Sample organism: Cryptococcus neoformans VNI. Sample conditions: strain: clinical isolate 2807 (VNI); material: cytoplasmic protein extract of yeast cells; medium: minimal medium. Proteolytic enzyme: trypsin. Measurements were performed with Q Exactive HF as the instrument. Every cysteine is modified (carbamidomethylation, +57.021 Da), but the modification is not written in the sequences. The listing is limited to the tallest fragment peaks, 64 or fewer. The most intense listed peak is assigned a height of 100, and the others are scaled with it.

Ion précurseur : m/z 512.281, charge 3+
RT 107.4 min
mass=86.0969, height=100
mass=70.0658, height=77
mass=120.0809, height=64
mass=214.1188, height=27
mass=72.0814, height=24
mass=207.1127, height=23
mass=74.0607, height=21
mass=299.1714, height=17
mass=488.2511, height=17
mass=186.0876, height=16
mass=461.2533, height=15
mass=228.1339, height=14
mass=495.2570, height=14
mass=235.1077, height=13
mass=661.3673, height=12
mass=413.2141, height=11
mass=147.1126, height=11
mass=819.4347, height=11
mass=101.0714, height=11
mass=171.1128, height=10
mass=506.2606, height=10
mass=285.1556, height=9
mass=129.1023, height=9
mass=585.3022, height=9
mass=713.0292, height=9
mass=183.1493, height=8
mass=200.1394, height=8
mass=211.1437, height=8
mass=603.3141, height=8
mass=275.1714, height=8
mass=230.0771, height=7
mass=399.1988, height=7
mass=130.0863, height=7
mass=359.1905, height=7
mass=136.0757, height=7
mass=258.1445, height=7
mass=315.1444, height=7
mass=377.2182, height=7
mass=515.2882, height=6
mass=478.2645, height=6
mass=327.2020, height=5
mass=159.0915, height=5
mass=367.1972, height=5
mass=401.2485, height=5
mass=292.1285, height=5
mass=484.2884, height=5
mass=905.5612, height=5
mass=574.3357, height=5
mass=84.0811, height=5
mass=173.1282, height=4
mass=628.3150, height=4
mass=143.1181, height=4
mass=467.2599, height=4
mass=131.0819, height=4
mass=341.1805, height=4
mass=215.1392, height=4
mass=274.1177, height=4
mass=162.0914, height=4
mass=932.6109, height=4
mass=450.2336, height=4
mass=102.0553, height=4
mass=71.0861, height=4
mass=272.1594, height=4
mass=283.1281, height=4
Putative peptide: FSGLTPLGTSLWQK, probability 0.99
Modifications: none
Molecular formula: C72H111N17O20
Calculated monoisotopic mass: 1533.8191 Da
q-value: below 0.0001
Taxon: Cryptococcus neoformans
Measured neutral mass: 1533.821 Da
Fragment ions: 147.1126 = y1, 74.0607 = y1++, 275.1714 = y2, 461.2533 = y3, 574.3357 = y4, 661.3673 = y5, 819.4347 = y7, 515.2882 = y9++, 235.1077 = b2, 292.1285 = b3, 506.2606 = b5, 603.3141 = b6, 129.1023 = y1-H2O, 130.0863 = y1-NH3, 258.1445 = y2-NH3, 274.1177 = b3-H2O, 488.2511 = b5-H2O, 585.3022 = b6-H2O, 207.1127 = a2, 478.2645 = a5, 143.1181 = int GL-CO, 171.1128 = int GL, 183.1493 = int PL-CO, 211.1437 = int PL, 215.1392 = int LT, 272.1594 = int GLT, 315.1444 = int WQ, 359.1905 = int SGLT, 70.0658 = imm P, 84.0811 = imm K-NH3, 86.0969 = imm L/I, 101.0714 = imm Q, 120.0809 = imm F, 159.0915 = imm W